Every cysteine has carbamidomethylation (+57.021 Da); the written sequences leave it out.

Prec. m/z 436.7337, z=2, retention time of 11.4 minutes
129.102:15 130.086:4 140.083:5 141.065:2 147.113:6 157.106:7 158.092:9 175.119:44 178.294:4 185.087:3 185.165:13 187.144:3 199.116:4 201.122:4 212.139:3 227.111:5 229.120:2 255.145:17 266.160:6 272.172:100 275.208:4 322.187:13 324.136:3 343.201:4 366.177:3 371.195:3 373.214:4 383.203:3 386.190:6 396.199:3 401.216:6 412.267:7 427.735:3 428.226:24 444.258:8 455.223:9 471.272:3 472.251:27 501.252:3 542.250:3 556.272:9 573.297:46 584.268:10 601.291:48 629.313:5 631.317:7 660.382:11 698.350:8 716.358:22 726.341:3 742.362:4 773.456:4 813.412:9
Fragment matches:
175.119,y1 +R
272.172,y2 +P
401.216,y3 +E
629.313,y5 +VE
716.358,y6 +S
472.251,b4
601.291,b5 +E
698.350,b6 +P
158.092,y1-NH3
255.145,y2-NH3
383.203,y3-H2O
227.111,b2-NH3
455.223,b4-NH3
584.268,b5-NH3
444.258,a4
573.297,a5
427.735,precursor-H2O 2+
428.226,precursor-NH3 2+
201.122,internal VE-CO
229.120,internal VE
Best hit: RSVEEPR
Probability correct: 0.99
Modifications: none; Precursor mass error: +1.9 ppm; Explained intensity: 69%; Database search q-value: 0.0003; Neutral mass: 871.453 Da

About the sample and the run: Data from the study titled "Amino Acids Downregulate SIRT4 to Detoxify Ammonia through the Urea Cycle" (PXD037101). organism=Mus musculus. Sample conditions: material: liver; extract: carbamyl-lysine peptide immunoenrichment. enzyme=trypsin. The peptide ions were fragmented by HCD; the mass spectrometer was Orbitrap Fusion Lumos.